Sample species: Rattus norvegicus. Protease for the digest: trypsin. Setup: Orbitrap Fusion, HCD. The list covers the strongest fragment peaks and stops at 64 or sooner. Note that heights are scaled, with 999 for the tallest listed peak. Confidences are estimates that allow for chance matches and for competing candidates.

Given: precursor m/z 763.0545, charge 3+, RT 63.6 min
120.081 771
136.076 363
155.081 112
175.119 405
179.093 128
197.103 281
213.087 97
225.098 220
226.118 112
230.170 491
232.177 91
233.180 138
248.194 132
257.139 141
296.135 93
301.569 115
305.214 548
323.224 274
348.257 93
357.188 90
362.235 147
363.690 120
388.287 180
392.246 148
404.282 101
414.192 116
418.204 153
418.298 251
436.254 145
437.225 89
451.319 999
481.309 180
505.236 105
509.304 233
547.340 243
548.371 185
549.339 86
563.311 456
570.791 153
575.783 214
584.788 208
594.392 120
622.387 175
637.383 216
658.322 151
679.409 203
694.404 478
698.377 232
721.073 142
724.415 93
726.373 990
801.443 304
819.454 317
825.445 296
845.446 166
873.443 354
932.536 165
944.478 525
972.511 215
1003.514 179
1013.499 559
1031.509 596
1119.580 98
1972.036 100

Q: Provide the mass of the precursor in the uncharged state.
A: 2286.142 Da. Working: subtract the proton mass 1.00728 from the m/z, then multiply by 3.

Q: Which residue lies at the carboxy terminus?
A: Lysine [K].

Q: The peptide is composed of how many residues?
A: It has 15 residues.

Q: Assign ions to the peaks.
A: imm(F) 120.081, imm(Y) 136.076, int. SH-CO 197.103, int. SH 225.098, int. ASH 296.135, cleaved tag 305.214, b1 392.246, y1 451.319, b3 563.311, b8-H2O++ 575.783, b8++ 584.788, y3 637.383, b9++ 658.322, y4 694.404, a4 698.377, b4 726.373, y5 825.445, a5 845.446, b5 873.443, b6 944.478, y6 972.511, a7 1003.514, b7-H2O 1013.499, b7 1031.509, y7 1119.580

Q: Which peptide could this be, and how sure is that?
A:
1. [+304.2071]-SGNYFASHFFMGGEK[+304.2071] 99%

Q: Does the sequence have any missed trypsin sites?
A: No.

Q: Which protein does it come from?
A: E3 ubiquitin-protein ligase (Mgrn1, A0A8I5ZLH3), residues 29 to 43.

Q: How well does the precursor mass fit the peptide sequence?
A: Since the calculated m/z is 763.0536, the error works out to +1.2 ppm.